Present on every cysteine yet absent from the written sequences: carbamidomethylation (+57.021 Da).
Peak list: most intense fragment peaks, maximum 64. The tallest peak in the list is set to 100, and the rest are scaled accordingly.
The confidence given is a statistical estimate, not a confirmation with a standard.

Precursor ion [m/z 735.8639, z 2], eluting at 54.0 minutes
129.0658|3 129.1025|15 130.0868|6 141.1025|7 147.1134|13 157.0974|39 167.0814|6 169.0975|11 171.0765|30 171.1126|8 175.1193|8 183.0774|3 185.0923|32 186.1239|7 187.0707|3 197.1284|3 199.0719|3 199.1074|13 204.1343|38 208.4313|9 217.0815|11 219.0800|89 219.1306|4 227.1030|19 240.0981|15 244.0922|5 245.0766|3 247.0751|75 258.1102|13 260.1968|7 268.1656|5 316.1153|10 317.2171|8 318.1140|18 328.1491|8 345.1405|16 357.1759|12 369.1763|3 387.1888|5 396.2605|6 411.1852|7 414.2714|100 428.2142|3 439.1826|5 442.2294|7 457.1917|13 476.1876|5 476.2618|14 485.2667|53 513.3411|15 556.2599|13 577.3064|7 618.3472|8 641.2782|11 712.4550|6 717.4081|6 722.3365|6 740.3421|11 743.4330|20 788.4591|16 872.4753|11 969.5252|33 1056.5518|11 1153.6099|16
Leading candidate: DMAPSPETEVPLGK
Certainty: confident
Other contenders: none
Mods: none | Theoretical neutral mass: 1469.7072 Da | Matched intensity: 76% | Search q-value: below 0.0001 | Taxon: Felis catus | Neutral mass: 1469.713 Da
Explained peaks: 129.1025 y1-H2O | 130.0868 y1-NH3 | 141.1025 int(AP-CO) | 147.1134 y1 | 157.0974 int(PS-CO) | 167.0814 int(PS-H2O) | 169.0975 int(AP) | 171.1126 int(LG) | 185.0923 int(PS) | 186.1239 y2-H2O | 197.1284 int(VP) | 199.1074 int(PE-CO) | 204.1343 y2 | 219.0800 a2 | 227.1030 int(PE) | 247.0751 b2 | 268.1656 int(PLG) | 317.2171 y3 | 318.1140 b3 | 328.1491 int(PET) | 396.2605 y4-H2O | 411.1852 int(PSPE) | 414.2714 y4 | 457.1917 int(PETE) | 476.2618 y9-H2O²⁺ | 485.2667 y9²⁺ | 513.3411 y5 | 556.2599 int(PETEV) | 577.3064 y11²⁺ | 641.2782 int(PSPETE) | 743.4330 y7 | 872.4753 y8 | 969.5252 y9 | 1056.5518 y10 | 1153.6099 y11

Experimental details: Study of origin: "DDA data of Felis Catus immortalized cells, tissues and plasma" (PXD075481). Source organism: Felis catus. Sample conditions: material: brain tissue; health: healthy. The enzyme used for digestion was trypsin. Spectra from Q Exactive HF, fragmentation method HCD.